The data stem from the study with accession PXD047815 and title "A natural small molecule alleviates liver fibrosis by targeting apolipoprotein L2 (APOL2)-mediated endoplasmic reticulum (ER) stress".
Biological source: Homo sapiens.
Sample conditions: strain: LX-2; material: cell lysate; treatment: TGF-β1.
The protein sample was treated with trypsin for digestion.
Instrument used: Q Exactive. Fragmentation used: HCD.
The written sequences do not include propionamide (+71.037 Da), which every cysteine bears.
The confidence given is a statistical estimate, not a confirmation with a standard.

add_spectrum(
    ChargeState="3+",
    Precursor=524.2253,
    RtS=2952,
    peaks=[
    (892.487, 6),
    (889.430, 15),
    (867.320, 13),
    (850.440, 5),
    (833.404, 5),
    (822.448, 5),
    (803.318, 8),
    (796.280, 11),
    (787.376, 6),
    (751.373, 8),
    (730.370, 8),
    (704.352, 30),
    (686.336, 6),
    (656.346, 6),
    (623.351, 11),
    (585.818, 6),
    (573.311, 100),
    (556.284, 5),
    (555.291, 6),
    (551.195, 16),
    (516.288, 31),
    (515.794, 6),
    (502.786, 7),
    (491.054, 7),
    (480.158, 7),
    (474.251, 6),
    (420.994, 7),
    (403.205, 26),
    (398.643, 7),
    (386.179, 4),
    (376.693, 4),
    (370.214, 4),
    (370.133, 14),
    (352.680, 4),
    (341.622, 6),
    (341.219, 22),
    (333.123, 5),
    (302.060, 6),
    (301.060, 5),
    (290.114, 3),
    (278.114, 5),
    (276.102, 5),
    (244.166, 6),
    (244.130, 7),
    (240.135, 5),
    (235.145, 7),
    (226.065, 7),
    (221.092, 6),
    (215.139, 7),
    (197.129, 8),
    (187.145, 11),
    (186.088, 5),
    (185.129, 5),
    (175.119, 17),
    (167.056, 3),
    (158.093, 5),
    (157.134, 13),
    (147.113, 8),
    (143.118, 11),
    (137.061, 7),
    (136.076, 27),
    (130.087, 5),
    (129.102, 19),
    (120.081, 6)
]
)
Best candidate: M[Oxidation]GQM[Oxidation]AMGGAMGINNR, probability 98%
Molecular formula: C59H103N21O21S4; Calculated mass: 1569.6520 Da; Intensity explained: 46%; Bonds covered: 10 of 14; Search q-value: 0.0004; Protein: Non-POU domain-containing octamer-binding protein (NONO, Q15233); Protein positions: 384-398; Protein's organism: Homo sapiens; Measured neutral mass: 1569.654 Da; Residues the ladder does not order: M1-Q3
Peak annotations: 158.093: y1-17 | 175.119: y1 | 186.088: GQ internal | 276.102: QM[Oxidation] internal | 333.123: b3 | 352.680: y6(2+) | 386.179: y3-17 | 403.205: y3 | 480.158: b4 | 516.288: y4 | 551.195: b5 | 556.284: y5-17 | 573.311: y5 | 704.352: y6 | 796.280: b8 | 803.318: b9-64 | 867.320: b9 | 889.430: y9